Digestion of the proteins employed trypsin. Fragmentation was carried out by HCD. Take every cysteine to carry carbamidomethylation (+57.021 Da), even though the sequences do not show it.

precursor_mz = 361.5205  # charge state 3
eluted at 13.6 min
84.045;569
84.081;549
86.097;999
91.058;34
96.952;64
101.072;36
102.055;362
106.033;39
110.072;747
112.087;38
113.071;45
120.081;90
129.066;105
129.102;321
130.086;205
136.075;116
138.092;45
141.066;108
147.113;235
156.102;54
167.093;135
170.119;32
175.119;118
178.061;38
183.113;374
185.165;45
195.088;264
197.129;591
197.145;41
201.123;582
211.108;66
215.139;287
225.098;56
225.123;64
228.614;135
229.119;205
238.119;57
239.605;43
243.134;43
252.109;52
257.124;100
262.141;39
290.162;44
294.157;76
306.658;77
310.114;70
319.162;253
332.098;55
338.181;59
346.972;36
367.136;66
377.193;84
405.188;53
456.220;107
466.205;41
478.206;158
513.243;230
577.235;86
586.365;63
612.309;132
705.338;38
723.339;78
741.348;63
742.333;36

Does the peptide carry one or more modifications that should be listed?
Modifications to report: none.

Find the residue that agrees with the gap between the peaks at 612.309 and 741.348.
The separation is 129.039, consistent with glutamate (E) at residue mass 129.043.

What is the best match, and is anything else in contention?
ELVEVGHGDK (very high)

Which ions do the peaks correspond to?
84.05 -> immonium E-H2O, 84.08 -> immonium K-NH3, 86.10 -> immonium L/I, 102.06 -> a1, 110.07 -> immonium H, 129.10 -> y1-H2O, 130.09 -> y1-NH3, 147.11 -> y1, 167.09 -> int GH-CO, 195.09 -> int GH, 201.12 -> int VE-CO, 211.11 -> int VE-H2O, 215.14 -> a2, 225.12 -> b2-H2O, 228.61 -> y4++, 229.12 -> int VE, 243.13 -> b2, 252.11 -> int GHG, 257.12 -> y5++, 262.14 -> y2, 294.16 -> int VGH, 306.66 -> y6++, 310.11 -> int HGD, 319.16 -> y3, 367.14 -> int GHGD, 456.22 -> y4, 513.24 -> y5, 612.31 -> y6, 723.34 -> y7-H2O, 741.35 -> y7

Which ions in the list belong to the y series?
y1, y2, y3, y4, y5, y6 and y7.

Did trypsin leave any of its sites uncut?
Missed cleavages: none.

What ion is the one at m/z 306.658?
m/z 306.658 corresponds to y6++, i.e. the last 6 residues (VGHGDK), charge 2+.